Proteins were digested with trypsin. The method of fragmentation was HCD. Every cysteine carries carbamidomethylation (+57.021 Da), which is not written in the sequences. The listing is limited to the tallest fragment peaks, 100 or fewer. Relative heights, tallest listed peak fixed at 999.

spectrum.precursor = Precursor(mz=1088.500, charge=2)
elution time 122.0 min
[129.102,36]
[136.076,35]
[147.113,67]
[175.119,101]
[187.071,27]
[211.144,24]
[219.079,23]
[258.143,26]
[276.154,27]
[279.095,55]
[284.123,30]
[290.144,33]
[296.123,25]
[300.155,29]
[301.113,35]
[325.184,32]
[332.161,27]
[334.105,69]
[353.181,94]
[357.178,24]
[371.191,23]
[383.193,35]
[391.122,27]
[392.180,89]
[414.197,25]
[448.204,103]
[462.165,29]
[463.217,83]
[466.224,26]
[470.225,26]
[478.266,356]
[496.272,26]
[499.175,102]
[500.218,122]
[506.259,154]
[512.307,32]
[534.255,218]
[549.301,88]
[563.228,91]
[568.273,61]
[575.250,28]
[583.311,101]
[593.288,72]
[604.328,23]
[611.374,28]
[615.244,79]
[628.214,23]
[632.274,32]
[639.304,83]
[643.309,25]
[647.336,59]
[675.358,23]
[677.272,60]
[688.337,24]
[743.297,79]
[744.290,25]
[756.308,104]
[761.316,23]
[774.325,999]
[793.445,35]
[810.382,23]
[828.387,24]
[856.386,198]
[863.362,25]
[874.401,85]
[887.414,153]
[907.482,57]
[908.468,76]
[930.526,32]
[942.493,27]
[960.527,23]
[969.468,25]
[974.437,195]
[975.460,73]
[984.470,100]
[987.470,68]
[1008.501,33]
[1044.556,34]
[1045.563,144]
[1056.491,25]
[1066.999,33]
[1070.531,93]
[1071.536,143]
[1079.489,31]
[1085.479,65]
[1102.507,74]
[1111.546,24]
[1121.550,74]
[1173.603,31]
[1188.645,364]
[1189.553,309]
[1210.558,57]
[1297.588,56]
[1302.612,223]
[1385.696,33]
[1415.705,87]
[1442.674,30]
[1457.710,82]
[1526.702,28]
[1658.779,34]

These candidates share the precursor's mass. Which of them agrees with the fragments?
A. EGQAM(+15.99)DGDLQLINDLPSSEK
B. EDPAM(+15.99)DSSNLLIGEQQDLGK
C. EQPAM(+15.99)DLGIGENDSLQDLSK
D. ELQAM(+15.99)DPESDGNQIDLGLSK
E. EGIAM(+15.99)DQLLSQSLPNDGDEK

The peptide is EGIAM(+15.99)DQLLSQSLPNDGDEK (E).

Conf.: 99%
Annotation:
774.325	y7
1302.612	y12
856.386	b8-H2O
974.437	y9
887.414	y8
500.218	b5-H2O
756.308	y7-H2O
448.204	y4
499.175	internal PNDGD
353.181	b4-H2O
563.228	y5
1415.705	y13
874.401	b8
743.297	b7-H2O
615.244	b6-H2O
1102.507	y10
334.105	internal AM(+15.99)D
987.470	b9
147.113	y1
1085.479	y10-NH3
677.272	y6
129.102	y1-H2O
1658.779	y15
325.184	internal LPN
1079.489	parent-H2O^2
462.165	internal AM(+15.99)DQ
300.155	b3
187.071	b2
332.161	internal IAM(+15.99)
276.154	y2
258.143	y2-H2O
744.290	b7-NH3
969.468	b9-H2O
1056.491	b10-H2O
643.309	y12-NH3^2
357.178	internal DQL
211.144	internal LP
761.316	b7
371.191	b4
219.079	internal AM(+15.99)